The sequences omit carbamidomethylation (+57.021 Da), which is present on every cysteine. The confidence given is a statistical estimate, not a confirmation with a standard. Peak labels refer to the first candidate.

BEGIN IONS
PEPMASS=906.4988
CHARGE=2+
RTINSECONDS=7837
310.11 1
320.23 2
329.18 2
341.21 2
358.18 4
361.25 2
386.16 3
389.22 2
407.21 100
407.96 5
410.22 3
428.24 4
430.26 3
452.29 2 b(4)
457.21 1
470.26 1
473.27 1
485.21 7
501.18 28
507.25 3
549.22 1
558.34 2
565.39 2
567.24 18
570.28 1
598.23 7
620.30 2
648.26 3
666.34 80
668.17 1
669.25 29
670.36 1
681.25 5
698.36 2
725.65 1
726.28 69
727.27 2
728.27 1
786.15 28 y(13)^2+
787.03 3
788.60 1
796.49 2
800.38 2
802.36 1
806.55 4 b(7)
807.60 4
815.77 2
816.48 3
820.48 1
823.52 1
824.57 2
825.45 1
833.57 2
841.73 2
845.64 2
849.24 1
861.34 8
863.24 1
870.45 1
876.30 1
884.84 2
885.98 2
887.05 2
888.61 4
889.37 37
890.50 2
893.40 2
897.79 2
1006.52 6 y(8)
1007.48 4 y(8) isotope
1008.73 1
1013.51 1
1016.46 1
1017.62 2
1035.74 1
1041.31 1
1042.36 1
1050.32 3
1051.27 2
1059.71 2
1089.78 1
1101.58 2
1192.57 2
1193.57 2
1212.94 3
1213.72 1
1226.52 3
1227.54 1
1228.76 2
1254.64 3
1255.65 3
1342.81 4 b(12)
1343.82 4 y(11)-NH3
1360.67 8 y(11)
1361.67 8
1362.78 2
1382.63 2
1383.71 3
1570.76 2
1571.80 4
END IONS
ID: LQPLPAWPIKVVCQY
Conf.: good, 90%
Mods: only the fixed ones | Cleavages seen: 4 of 14 | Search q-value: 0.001 | Organism: Homo sapiens | Order taken from the database: L1-Q2, P3-L4, P5-W7, P8-V12, C13-Y15

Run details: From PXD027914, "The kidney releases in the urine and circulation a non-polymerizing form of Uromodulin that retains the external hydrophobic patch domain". The biological source of the sample is Homo sapiens. Conditions of this sample: method: Orbitrap Fusion Lumos, chymotrypsin digest, CID. The digesting enzyme was chymotrypsin. These are CID spectra. Fragment masses are of low resolution, good to about 0.5 m/z.